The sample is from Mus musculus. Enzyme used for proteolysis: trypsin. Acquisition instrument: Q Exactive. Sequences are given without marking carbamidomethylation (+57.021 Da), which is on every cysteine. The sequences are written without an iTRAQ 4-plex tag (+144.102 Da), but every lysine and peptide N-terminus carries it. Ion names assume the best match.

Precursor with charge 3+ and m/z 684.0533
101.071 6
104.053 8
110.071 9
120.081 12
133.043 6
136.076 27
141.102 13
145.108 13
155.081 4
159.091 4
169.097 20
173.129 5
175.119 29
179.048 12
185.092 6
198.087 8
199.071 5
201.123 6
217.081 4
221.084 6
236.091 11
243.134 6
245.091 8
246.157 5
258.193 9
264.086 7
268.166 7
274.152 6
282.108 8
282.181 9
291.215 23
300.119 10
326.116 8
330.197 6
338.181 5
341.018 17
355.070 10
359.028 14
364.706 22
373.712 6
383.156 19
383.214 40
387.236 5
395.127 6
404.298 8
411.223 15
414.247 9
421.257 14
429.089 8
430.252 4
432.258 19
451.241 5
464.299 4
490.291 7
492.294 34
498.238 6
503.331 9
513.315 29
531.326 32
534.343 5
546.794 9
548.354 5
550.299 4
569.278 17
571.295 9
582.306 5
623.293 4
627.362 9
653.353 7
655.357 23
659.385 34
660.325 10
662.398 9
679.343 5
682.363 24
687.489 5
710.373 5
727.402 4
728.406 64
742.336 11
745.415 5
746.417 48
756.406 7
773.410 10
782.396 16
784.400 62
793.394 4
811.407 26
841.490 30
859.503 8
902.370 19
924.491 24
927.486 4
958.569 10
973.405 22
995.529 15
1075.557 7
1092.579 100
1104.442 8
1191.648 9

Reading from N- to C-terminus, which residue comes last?
Arginine, written R.

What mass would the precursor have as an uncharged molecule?
2049.138 Da; that is (m/z − 1.00728) times 3.

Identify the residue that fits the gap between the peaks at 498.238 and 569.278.
gap=71.040; residue=alanine (A); residue mass=71.037

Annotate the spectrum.
y10 (1092.58), b6-H2O (728.41), b6 (746.42), y3 (383.21), b5 (659.39), b4 (531.33), b7-H2O (841.49), b4-H2O (513.32), y1 (175.12), y7 (811.41), y8 (924.49), y6 (682.36), internal-PA (169.10), b3 (432.26), y5 (569.28), y9 (995.53), internal-PALE (411.22), internal-PA-CO (141.10), tag ion (145.11), b8 (958.57), internal-PAL (282.18), b1 (258.19), b3-H2O (414.25), y10^2 (546.79), y11 (1191.65), a4 (503.33), imm(H) (110.07), b7 (859.50), y10-NH3 (1075.56), internal-VPA (268.17), internal-LE (243.13), y4 (498.24), internal-SI (201.12), imm(Q) (101.07), internal-SI-CO (173.13), y7-H2O (793.39)

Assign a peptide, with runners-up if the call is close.
ISSVQSIVPALEIAN(deam)AHR
Match confidence: 0.99

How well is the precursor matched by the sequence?
Calculated m/z: 684.0520; error: +2.0 ppm.

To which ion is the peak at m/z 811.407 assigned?
m/z 811.407 is identified as y7, representing the last 7 residues (EIANAHR), charge 1+.

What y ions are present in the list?
y1, y3, y4, y5, y6, y7, y8, y9, y10 and y11.